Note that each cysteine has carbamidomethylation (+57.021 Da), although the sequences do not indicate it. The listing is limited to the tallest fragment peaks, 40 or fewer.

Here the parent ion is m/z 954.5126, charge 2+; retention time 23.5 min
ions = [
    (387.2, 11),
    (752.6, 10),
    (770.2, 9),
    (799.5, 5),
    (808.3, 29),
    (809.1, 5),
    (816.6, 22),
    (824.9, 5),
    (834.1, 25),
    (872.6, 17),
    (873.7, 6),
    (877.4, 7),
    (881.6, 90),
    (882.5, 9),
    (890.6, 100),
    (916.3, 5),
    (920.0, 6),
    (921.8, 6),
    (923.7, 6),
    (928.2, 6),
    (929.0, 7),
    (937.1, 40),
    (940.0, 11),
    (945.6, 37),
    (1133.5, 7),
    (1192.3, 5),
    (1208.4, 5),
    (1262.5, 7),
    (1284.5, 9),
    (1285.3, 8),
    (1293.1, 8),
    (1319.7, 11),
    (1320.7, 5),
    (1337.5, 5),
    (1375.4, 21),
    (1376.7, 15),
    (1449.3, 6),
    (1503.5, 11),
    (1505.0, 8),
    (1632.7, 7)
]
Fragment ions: y3-H2O (387.2), b12^2+ (752.6), y13-H2O^2+ (824.9), y13^2+ (834.1), b14^2+ or y14-H2O^2+ (881.6), y14^2+ (890.6), precursor-H2O^2+ (945.6), b9 (1133.5), y9 (1208.4), y10 (1337.5), b11 (1375.4), b12 (1503.5), b13 (1632.7)
Assignment: KLTVEENYRLEKEEK
P(correct): 0.99
Chemical formula: C83H138N22O29 | Theoretical neutral mass: 1907.0000 Da | Precursor mass error: +5.6 ppm | Explained intensity: 54% | Protein match: Melanoma inhibitory activity protein 2 (MIA2, Q96PC5)

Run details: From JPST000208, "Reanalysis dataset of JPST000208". In terms of species, the sample is from Homo sapiens. Recorded for this sample: material: cultured cells; health: colorectal cancer; mixed cell lines: SW480 (non-metastatic) and SW620 (metastatic). Protease for the digest: trypsin. Acquisition was done on LTQ Orbitrap Velos. Low-resolution MS/MS; allow 0.5 m/z on fragment masses.